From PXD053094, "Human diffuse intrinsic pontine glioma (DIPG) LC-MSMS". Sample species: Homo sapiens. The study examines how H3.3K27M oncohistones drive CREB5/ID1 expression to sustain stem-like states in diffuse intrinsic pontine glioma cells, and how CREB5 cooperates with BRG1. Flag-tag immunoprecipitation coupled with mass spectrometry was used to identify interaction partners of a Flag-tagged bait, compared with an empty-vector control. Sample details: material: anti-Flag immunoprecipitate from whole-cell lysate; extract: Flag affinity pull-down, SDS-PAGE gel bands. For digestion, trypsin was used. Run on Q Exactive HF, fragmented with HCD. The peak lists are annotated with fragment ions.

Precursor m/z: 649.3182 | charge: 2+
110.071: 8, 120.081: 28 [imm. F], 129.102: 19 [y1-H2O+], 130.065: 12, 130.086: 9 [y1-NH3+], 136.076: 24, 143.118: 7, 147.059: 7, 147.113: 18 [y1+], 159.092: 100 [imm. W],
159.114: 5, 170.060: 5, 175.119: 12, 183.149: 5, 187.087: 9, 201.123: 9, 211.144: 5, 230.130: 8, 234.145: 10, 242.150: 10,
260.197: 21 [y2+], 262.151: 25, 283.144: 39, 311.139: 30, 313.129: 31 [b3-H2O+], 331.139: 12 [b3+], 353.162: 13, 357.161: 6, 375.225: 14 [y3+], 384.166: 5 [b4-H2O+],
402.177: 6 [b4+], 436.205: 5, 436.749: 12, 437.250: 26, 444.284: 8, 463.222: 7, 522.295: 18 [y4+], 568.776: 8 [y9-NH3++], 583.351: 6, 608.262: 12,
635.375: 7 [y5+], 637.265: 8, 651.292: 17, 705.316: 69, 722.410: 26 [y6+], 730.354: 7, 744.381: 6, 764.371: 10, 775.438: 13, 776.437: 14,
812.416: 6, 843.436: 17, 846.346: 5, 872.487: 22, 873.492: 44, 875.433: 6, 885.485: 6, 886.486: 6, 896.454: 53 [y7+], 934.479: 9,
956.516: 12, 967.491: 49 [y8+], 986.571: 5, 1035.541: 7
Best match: GSWAC[+71.0371]SIFDLK - very high, 99%
Modified residues: propionamide on C5 | Molecular formula: C59H88N14O17S | Protein match: Dedicator of cytokinesis protein 7 (DOCK7, Q96N67) | Position in protein: 189-199 | Species: Homo sapiens | Observed mass: 1296.622 Da | Residues whose order the peaks leave open: G1-W3